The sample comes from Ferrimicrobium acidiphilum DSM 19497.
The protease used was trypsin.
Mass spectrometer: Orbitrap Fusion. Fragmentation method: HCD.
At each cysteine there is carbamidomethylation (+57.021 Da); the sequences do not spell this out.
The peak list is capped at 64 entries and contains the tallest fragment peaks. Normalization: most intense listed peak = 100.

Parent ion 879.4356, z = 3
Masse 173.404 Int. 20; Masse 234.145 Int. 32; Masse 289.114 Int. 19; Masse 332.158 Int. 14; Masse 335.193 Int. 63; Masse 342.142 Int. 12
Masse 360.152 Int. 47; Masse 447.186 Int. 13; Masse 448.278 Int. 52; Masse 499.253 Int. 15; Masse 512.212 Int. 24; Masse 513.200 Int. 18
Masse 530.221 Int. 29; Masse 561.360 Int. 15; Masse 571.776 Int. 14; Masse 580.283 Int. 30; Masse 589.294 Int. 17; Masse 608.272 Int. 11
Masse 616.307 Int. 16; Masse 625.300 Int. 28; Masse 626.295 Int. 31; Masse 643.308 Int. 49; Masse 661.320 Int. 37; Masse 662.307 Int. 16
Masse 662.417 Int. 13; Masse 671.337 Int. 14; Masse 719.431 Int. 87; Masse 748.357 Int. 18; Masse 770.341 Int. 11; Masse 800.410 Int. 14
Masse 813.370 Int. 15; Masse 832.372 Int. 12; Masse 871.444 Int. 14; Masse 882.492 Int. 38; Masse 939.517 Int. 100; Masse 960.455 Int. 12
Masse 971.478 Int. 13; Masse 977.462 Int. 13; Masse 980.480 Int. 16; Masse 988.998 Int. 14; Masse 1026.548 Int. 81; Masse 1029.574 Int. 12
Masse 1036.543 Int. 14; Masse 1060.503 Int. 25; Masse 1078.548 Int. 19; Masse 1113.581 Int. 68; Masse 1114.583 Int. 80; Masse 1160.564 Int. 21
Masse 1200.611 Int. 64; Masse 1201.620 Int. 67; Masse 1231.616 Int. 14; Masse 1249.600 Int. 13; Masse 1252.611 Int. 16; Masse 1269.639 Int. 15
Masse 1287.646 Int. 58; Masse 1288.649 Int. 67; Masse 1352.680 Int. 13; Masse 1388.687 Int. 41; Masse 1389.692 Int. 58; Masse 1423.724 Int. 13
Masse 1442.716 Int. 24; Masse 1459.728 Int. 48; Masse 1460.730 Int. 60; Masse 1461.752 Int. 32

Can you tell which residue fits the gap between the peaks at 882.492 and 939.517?
Gap of 57.025 observed, consistent with residue mass 57.021 for glycine (G).

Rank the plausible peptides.
SSNASTISTGATVATSSSSGYGTILTSK [confident]

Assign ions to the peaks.
234.145,y2
289.114,b3
332.158,a4
335.193,y3
342.142,b4-H2O
360.152,b4
447.186,b5
448.278,y4
530.221,b6-H2O
561.360,y5
643.308,b7-H2O
661.320,b7
662.417,y6
719.431,y7
748.357,b8
832.372,b9-NH3
882.492,y8
939.517,y9
977.462,b11
1026.548,y10
1060.503,b12-H2O
1113.581,y11
1114.583,y11 13C
1200.611,y12
1201.620,y12 13C
1231.616,y26²⁺
1269.639,y13-H2O
1287.646,y13
1288.649,y13 13C
1388.687,y14
1389.692,y14 13C
1442.716,y15-NH3
1459.728,y15
1460.730,y15 13C

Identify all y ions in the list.
y2, y3, y4, y5, y6, y7, y8, y9, y10, y11, y12, y13, y14, y15 and y26.

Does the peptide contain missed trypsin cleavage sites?
Zero missed sites.